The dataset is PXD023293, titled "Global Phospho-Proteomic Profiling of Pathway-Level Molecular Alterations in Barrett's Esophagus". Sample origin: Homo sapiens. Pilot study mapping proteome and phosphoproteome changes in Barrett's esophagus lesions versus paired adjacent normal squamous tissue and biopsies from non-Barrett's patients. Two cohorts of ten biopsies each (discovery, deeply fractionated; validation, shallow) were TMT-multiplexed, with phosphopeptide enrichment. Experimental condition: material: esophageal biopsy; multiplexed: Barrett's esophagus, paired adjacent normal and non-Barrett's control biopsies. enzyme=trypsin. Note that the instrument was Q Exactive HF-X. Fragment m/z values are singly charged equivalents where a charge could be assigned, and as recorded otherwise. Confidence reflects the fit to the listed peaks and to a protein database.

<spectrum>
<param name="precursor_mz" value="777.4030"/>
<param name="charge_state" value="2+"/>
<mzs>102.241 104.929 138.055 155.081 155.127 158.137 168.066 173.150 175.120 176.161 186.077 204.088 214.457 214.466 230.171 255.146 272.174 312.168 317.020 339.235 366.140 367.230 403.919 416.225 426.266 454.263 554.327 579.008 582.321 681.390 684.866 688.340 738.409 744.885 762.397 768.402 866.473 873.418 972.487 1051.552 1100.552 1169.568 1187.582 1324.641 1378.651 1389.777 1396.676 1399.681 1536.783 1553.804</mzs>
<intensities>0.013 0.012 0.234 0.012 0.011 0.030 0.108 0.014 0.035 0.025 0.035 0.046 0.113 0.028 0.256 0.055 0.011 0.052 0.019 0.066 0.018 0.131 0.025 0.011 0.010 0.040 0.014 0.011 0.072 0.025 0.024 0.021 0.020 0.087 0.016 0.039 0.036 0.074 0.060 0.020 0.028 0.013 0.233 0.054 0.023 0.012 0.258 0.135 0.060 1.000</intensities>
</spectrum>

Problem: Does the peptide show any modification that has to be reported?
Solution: Yes. Reportable: a TMT 6/10/11-plex tag on the N-terminus.

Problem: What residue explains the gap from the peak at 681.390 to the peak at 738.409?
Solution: The spacing of 57.019 matches glycine (G), whose residue mass is 57.021.

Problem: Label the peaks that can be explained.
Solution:
y1+	175.120
tag ion	230.171
y2-NH3+	255.146
y2+	272.174
y3-NH3+	312.168
a1+	339.235
b1+	367.230
y4+	416.225
a2+	426.266
b2+	454.263
a3+	554.327
b3+	582.321
b4+	681.390
y7+	688.340
b5+	738.409
precursor-H2O++	768.402
b6+	866.473
y9+	873.418
y10+	972.487
b8+	1051.552
y11+	1100.552
y12-H2O+	1169.568
y12+	1187.582
precursor+	1553.804

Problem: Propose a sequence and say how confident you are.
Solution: (tmt)-HSQVGQGQSSGPR
Conf.: 99%

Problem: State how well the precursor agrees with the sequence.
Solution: Theoretical m/z 777.4027; mass error +0.3 ppm.